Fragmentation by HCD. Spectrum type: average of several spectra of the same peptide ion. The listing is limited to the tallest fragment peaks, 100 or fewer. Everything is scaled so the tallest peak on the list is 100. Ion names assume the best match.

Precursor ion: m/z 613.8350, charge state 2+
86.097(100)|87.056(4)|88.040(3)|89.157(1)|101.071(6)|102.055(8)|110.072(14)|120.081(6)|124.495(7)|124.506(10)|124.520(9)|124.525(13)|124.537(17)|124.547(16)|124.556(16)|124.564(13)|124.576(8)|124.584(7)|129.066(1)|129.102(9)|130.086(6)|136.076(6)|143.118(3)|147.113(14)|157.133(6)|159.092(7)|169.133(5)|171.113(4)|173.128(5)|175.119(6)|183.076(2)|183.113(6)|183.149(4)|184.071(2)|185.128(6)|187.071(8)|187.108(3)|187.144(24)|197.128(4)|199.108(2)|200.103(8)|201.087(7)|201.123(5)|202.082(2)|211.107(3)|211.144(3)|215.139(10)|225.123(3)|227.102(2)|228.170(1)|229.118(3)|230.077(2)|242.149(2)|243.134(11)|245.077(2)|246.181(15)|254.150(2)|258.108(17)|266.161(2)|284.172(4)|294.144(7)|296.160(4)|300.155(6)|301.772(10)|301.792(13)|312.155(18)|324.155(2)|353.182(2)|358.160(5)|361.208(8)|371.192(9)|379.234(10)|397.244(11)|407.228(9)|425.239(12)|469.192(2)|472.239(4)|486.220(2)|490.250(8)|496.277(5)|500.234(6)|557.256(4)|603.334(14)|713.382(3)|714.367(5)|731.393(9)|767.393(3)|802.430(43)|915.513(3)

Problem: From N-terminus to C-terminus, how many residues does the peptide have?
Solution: It has 11 residues.

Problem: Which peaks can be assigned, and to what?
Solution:
| m/z | ion |
|---|---|
| 147.113 | y1 |
| 246.181 | y2 |
| 361.208 | y3 |
| 490.250 | y4 |
| 603.334 | y5 |
| 731.393 | y6 |
| 802.430 | y7 |
| 915.513 | y8 |
| 211.107 | b2 |
| 312.155 | b3 |
| 425.239 | b4 |
| 496.277 | b5 |
| 129.102 | y1-H2O |
| 130.086 | y1-NH3 |
| 228.170 | y2-H2O |
| 472.239 | y4-H2O |
| 713.382 | y6-H2O |
| 714.367 | y6-NH3 |
| 294.144 | b3-H2O |
| 407.228 | b4-H2O |
| 183.113 | a2 |
| 397.244 | a4 |
| 157.133 | int. IA-CO |
| 173.128 | int. VT-CO |
| 185.128 | int. IA |
| 187.144 | int. TI-CO |
| 197.128 | int. TI-H2O |
| 200.103 | int. AQ |
| 201.123 | int. VT |
| 215.139 | int. TI |
| 225.123 | int. LE-H2O |
| 242.149 | int. QL |
| 243.134 | int. LE |
| 245.077 | int. ED |
| 353.182 | int. QLE-H2O |
| 358.160 | int. LED |
| 371.192 | int. QLE |
| 486.220 | int. QLED |
| 86.097 | immonium L/I |
| 88.040 | immonium D |
| 101.071 | immonium Q |
| 102.055 | immonium E |

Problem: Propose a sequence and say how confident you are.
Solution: Q[Gln->pyro-Glu]VTIAQLEDVK
ID confidence: firm, 99%

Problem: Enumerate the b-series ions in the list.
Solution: b2, b3, b4 and b5.

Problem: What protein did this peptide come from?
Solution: High-affinity zinc uptake system protein ZnuA (znuA, P39172), residues 101 to 111.

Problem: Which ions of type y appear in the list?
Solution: y1, y2, y3, y4, y5, y6, y7 and y8.